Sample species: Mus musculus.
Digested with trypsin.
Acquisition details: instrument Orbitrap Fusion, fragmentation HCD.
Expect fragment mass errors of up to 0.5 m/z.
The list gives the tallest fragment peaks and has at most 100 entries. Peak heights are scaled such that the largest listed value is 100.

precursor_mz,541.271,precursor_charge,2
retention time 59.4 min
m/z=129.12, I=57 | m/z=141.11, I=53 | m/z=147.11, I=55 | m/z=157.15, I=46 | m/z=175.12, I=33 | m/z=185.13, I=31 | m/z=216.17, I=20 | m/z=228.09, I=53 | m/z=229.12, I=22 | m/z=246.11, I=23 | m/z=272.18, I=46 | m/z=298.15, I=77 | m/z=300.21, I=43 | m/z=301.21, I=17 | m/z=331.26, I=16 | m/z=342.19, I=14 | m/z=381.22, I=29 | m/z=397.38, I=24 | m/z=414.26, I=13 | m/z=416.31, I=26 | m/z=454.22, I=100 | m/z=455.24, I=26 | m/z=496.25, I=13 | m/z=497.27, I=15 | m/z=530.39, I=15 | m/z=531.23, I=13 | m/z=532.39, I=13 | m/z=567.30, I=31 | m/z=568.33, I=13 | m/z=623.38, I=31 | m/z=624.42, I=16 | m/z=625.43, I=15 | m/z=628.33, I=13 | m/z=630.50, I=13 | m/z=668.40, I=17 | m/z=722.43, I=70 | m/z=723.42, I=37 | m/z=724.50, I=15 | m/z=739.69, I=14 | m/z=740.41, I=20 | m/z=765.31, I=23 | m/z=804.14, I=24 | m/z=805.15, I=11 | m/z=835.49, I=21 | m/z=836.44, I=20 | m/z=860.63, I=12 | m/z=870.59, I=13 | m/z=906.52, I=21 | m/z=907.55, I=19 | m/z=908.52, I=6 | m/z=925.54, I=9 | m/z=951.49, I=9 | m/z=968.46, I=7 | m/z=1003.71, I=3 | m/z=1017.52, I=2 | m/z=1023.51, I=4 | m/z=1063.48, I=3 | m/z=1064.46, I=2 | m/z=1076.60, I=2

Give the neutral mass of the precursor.
1080.527 Da [(m/z − 1.00728) × 2].

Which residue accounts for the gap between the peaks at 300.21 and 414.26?
Gap 114.05: asparagine (N), residue mass 114.04.

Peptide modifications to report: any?
Reportable modification: yes; trioxidation on C8.

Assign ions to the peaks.
y(1)-H2O at 129.12 | y(1) at 147.11 | y(4)^2 at 228.09 | a(2) at 272.18 | y(2) at 298.15 | b(2) at 300.21 | b(3) at 414.26 | y(4) at 454.22 | y(4) isotope at 455.24 | b(4)-H2O at 497.27 | p-H2O^2 at 532.39 | y(5) at 567.30 | y(5) isotope at 568.33 | b(5) at 628.33 | y(6) at 668.40 | y(8)-NH3 at 951.49 | y(8) at 968.46

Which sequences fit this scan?
LWNTLGVC(triox)K
Certainty: 90%

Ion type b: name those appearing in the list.
b2, b3 and b5.

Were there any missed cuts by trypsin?
No.

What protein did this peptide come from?
Small ribosomal subunit protein RACK1 (Rack1, P68040), residues 131 to 139.

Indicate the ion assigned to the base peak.
m/z 454.22 is due to y(4), that is, the last 4 residues (GVCK), charge 1+.